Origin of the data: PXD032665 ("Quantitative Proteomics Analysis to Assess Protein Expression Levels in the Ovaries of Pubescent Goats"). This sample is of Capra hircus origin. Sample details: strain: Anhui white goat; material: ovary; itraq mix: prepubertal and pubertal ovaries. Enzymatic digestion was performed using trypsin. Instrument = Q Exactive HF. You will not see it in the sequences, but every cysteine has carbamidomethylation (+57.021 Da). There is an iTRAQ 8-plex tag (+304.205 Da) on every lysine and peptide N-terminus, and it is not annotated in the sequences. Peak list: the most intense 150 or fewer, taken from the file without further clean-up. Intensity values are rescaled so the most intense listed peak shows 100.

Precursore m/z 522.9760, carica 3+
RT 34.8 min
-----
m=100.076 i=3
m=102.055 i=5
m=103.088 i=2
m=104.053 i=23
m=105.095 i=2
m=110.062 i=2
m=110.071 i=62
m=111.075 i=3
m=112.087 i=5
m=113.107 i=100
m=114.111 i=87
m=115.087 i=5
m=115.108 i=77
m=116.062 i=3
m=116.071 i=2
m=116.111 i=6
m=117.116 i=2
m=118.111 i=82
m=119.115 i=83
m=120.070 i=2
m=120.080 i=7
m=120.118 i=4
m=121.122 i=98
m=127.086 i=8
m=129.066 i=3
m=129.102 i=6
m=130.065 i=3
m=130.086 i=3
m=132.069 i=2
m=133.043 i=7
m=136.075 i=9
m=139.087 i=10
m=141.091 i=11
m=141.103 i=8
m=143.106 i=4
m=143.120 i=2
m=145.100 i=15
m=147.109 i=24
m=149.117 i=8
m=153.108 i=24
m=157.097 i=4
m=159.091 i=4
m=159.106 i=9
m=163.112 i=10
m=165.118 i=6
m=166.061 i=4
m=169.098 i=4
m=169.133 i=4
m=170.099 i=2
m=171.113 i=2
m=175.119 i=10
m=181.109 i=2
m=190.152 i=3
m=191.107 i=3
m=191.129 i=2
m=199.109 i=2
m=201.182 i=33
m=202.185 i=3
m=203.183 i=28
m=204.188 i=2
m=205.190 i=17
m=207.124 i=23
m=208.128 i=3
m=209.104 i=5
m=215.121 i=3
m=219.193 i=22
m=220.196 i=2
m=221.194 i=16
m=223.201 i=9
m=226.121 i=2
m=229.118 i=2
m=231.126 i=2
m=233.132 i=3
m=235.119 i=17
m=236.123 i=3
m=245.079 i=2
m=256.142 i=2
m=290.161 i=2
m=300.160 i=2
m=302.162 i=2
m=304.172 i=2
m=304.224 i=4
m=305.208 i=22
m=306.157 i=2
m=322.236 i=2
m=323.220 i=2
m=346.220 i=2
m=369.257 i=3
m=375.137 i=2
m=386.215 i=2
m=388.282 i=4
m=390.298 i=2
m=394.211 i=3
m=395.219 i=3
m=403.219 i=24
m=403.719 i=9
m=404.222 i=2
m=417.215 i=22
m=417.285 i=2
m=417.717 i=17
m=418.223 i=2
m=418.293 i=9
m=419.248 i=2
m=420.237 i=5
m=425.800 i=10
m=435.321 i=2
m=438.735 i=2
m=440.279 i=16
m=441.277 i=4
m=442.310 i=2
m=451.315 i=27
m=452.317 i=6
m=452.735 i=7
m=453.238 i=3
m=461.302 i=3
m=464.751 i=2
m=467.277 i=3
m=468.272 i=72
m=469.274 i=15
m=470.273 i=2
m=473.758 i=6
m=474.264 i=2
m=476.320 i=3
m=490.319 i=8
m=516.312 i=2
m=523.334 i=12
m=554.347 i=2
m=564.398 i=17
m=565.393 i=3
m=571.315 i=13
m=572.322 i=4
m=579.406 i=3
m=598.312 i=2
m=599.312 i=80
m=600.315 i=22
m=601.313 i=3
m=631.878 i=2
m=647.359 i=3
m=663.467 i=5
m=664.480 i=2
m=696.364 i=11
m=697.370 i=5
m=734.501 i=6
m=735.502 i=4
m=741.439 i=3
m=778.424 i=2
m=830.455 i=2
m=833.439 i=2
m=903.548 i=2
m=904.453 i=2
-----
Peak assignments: y1+ +K (451.315) | y2+ +L (564.398) | y3+ +V (663.467) | y4+ +A (734.501) | b1+ +Y (468.272) | b2+ +M (599.312) | b3+ +P (696.364) | b4++ +H (417.215) | b5+ +A (904.453) | b5++ (452.735) | a1+ (440.279) | a2+ (571.315) | immonium M (104.053) | immonium H (110.071) | immonium Y (136.075) | intact tag (305.208) | reporter ion (113.107) | reporter ion (114.111) | reporter ion (115.108) | reporter ion (116.111) | reporter ion (117.116) | reporter ion (118.111) | reporter ion (119.115) | reporter ion (120.118) | reporter ion (121.122) | immonium H isotope (111.075) | b4++ isotope (417.717) | y1+ isotope (452.317) | b5++ isotope (453.238) | b1+ isotope (469.274) | b1+ 2nd isotope (470.273) | a2+ isotope (572.322) | b2+ isotope (600.315) | b2+ 2nd isotope (601.313) | b3+ isotope (697.370) | y4+ isotope (735.502)
Assignment: YMPHAVLK
Confidence in the match: 99%
Modifications: only the fixed ones
Elemental formula: C59[13C]14H119N17[15N]2O16S
Error: -9.7 ppm
Matched intensity: 62%
Bonds covered: 7 of 7
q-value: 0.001
Neutral mass: 1565.906 Da
Residues whose order the peaks leave open: none